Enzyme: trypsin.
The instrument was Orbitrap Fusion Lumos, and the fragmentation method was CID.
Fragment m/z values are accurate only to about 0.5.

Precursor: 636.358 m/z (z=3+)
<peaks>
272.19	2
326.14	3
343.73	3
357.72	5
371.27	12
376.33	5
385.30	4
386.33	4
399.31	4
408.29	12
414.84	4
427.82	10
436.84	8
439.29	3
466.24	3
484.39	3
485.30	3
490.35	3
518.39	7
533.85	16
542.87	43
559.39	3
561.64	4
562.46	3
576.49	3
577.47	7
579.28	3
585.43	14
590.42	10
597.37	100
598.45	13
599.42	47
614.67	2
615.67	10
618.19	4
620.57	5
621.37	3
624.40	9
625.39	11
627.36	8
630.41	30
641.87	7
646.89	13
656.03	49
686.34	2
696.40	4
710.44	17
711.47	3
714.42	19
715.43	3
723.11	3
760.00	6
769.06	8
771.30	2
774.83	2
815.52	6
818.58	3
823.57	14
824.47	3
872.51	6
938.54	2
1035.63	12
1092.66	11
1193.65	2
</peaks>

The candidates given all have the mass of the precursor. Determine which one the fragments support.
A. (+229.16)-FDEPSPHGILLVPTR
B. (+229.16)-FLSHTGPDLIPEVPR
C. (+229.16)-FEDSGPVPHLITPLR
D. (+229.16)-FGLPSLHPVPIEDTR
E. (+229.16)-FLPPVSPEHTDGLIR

Final answer: B, (+229.16)-FLSHTGPDLIPEVPR. In terms of matched b and y ions, the counts are 2 for A, 24 for B, 5 for C, 1 for D and 2 for E.

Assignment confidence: high, 99%
Peak identities:
272.19  y2
357.72  b4^2
371.27  y3
408.29  b5^2
427.82  b6-18^2
436.84  b6^2
490.35  b2
518.39  y9^2
533.85  b8-18^2
542.87  b8^2
559.39  b3-18
577.47  b3
590.42  b9-18^2
597.37  y5
598.45  y5 13C
599.42  b9^2
630.41  p-18^3
646.89  b10-18^2
656.03  b10^2
696.40  b4-18
710.44  y6
711.47  y6 13C
714.42  b4
715.43  b4 13C
769.06  b12^2
815.52  b5
818.58  b13^2
823.57  y7
824.47  y7 13C
872.51  b6
938.54  y8
1035.63  y9
1092.66  y10
1193.65  y11